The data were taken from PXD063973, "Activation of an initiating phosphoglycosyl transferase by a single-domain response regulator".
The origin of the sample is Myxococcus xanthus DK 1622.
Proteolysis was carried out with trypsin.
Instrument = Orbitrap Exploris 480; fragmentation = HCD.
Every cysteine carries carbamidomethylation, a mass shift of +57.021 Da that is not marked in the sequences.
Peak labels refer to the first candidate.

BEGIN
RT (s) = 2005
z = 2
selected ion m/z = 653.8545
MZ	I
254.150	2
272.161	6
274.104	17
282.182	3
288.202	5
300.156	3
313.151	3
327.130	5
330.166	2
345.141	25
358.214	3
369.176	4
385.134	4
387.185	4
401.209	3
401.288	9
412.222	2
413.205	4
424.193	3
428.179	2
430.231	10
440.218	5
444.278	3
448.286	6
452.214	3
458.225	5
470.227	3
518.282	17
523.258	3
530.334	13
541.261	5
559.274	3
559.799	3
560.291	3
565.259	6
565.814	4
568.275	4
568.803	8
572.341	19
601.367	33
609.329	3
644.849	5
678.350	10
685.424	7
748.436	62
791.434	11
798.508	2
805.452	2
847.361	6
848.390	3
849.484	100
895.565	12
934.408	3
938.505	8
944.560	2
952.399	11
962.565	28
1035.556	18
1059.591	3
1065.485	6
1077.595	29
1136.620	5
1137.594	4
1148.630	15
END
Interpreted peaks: y2 at 288.20, y3 at 401.29, y4 at 530.33, y5 at 601.37, y6 at 748.44, y7 at 849.48, y8 at 962.57, y9 at 1077.60, y10 at 1148.63, b4 at 345.14, b5 at 458.23, b6 at 559.27, y8-H2O at 944.56, y9-H2O at 1059.59, y10-H2O^2+ at 565.81, y11-H2O^2+ at 609.33, b4-H2O at 327.13, b5-H2O at 440.22, b6-H2O at 541.26, a5 at 430.23, parent-H2O^2+ at 644.85, SAD internal at 274.10, ADL internal at 300.16, DLT internal at 330.17, SADL internal at 387.19
What it could be:
#1 ASADLTFAELIR | 0.99
Modifications: none; Molecular formula: C58H95N15O19; Monoisotopic mass: 1305.6929 Da; Backbone bonds with an ion: 9 of 11; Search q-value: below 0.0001; Protein's organism: Myxococcus xanthus
Likely also present: KYEFPGDDIPIIPGSALK [z=3] - b4 at 568.28, y6 at 572.34, y7 at 685.42, y8 at 798.51, y9 at 895.57, b9 at 1065.49